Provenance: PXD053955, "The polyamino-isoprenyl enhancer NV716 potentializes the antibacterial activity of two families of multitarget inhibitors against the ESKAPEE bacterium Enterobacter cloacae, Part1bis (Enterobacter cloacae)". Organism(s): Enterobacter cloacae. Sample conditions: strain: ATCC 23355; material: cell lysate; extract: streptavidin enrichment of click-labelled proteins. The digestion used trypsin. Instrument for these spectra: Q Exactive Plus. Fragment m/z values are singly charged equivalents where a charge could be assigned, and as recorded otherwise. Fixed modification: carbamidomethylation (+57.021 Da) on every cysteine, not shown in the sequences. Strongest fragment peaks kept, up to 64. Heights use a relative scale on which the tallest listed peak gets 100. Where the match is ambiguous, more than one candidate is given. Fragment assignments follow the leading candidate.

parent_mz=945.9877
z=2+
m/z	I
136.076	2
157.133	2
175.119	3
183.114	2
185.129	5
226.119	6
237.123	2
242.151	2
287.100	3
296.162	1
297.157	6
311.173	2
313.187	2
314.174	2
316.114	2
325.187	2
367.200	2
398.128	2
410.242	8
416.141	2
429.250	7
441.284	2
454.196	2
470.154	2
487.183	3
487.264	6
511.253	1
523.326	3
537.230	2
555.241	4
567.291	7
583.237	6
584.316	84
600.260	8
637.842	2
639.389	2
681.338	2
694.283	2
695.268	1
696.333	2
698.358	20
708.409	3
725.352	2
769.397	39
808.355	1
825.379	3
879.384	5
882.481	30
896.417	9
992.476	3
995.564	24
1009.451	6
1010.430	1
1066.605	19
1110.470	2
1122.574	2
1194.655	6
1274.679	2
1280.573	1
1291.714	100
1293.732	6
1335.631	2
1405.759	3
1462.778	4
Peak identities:
175.119	y1+
487.264	y4+
584.316	y5+
698.358	y6+
769.397	y7+
882.481	y8+
995.564	y9+
1066.605	y10+
1194.655	y11+
1291.714	y12+
1405.759	y13+
1462.778	y14+
185.129	b2+
314.174	b3+
600.260	b6+
825.379	b8+
896.417	b9+
1122.574	b11+
567.291	y5-NH3+
681.338	y6-NH3+
1274.679	y12-NH3+
637.842	y12-NH3++
296.162	b3-H2O+
583.237	b6-NH3+
808.355	b8-NH3+
879.384	b9-NH3+
992.476	b10-NH3+
157.133	a2+
226.119	internal PQ
287.100	internal DGN
297.157	internal PQA
313.187	internal QAL
316.114	internal AED
410.242	internal PQAL
416.141	internal EDGN
523.326	internal PQALI
Best candidate: IAEDGNPQALIANPPSQR
Assignment confidence: 99%
Other contenders: nothing close
Molecular formula: C80H131N25O28
Calculated mass: 1889.9595 Da
Error: +0.7 ppm
Share of listed intensity explained: 87%
Bond coverage: 14 of 17
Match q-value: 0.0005
Precursor neutral mass: 1889.961 Da